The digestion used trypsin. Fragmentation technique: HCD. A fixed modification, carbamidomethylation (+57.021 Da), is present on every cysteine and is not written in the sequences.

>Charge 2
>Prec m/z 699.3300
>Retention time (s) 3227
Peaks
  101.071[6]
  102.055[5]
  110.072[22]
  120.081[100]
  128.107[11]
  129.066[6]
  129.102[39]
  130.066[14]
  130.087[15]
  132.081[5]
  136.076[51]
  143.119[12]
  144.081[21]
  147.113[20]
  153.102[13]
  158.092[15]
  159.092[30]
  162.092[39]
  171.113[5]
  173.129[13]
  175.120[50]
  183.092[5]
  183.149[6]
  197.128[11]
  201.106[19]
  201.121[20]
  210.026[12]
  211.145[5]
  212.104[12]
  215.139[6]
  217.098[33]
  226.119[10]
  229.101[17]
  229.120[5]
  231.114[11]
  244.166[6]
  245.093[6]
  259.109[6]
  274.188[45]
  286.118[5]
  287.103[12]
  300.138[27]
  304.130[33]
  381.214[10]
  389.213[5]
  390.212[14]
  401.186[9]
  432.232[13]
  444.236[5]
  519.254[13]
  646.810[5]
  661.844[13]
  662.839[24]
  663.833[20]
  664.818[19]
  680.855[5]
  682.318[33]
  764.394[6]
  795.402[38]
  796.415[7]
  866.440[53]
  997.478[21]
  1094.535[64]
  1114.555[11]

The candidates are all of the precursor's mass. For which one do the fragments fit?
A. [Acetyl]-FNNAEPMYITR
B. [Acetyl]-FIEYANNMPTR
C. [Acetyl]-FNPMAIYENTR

C, i.e. [Acetyl]-FNPMAIYENTR.

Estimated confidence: confident
What each peak is:
mz,ion
175.120,y1
390.212,y3
519.254,y4
682.318,y5
795.402,y6
866.440,y7
997.478,y8
1094.535,y9
304.130,b2
401.186,b3
158.092,y1-NH3
286.118,b2-H2O
287.103,b2-NH3
162.092,a1
201.106,int(PM-CO)
212.104,int(NP)
229.101,int(PM)
300.138,int(PMA)
102.055,Imm-E
120.081,Imm-F
136.076,Imm-Y